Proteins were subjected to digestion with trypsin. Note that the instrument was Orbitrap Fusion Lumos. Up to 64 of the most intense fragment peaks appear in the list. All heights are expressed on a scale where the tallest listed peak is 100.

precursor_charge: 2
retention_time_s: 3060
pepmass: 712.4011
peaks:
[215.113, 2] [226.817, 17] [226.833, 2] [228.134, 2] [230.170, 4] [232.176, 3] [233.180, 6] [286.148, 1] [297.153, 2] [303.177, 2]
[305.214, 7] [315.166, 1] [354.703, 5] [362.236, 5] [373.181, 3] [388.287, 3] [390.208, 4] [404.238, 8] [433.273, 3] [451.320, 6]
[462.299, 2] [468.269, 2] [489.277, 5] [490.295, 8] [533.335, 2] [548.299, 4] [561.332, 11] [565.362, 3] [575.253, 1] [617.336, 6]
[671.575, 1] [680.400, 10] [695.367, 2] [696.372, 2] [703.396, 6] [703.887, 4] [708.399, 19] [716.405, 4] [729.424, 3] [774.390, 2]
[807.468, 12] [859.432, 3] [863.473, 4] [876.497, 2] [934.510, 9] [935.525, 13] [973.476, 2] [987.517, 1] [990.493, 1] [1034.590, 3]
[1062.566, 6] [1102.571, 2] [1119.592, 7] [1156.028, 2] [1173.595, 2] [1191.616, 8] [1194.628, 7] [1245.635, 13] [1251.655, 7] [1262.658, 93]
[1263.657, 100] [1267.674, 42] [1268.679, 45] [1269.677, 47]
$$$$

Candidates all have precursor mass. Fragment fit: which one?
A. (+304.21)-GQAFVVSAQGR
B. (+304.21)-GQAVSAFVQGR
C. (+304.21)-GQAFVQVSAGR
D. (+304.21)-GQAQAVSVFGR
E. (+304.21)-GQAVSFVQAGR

C, namely (+304.21)-GQAFVQVSAGR. b and y ions matched in the spectrum: 10 for A, 6 for B, 15 for C, 6 for D and 7 for E.

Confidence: 99%
Annotation:
| m/z | ion |
|---|---|
| 303.177 | y3+ |
| 390.208 | y4+ |
| 489.277 | y5+ |
| 617.336 | y6+ |
| 716.405 | y7+ |
| 863.473 | y8+ |
| 934.510 | y9+ |
| 1062.566 | y10+ |
| 362.236 | b1+ |
| 490.295 | b2+ |
| 561.332 | b3+ |
| 708.399 | b4+ |
| 807.468 | b5+ |
| 935.525 | b6+ |
| 1034.590 | b7+ |
| 215.113 | y2-NH3+ |
| 286.148 | y3-NH3+ |
| 373.181 | y4-NH3+ |
| 462.299 | a2+ |
| 533.335 | a3+ |
| 680.400 | a4+ |
| 703.396 | precursor-H2O++ |
| 703.887 | precursor-NH3++ |
| 297.153 | internal-QVS-H2O |
| 315.166 | internal-QVS |
| 305.214 | tag ion |